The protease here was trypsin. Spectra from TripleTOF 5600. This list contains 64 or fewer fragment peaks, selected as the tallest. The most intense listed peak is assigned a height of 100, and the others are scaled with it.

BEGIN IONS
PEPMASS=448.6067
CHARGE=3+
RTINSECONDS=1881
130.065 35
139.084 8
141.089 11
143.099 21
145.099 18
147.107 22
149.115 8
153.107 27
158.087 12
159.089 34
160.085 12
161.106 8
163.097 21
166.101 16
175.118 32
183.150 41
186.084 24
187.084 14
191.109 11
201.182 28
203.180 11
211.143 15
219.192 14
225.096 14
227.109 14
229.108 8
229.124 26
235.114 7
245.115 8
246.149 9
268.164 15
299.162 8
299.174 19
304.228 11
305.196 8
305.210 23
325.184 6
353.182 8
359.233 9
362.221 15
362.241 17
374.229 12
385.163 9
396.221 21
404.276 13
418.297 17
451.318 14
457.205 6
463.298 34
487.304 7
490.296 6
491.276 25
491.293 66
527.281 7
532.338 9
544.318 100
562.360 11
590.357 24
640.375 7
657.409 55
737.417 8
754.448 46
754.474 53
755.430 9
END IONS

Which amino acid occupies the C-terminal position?
R (arginine).

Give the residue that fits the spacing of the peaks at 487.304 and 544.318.
The two peaks differ by 57.014; this matches glycine (G), residue mass 57.021.

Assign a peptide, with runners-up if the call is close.
(+304.21)-WVPLGQIAR (prob. 99%)

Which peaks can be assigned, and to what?
175.12 (y1), 487.30 (y4), 544.32 (y5), 657.41 (y6), 754.45 (y7), 491.29 (b1), 590.36 (b2), 640.38 (y6-NH3), 737.42 (y7-NH3), 463.30 (a1), 562.36 (a2), 268.16 (internal-PLG), 396.22 (internal-PLGQ), 159.09 (imm. W), 305.21 (tag ion)

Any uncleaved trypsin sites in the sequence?
No missed cleavages.

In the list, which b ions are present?
b1 and b2.

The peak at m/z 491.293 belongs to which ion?
It is b1 at m/z 491.293: the first residue (W), charge 1+.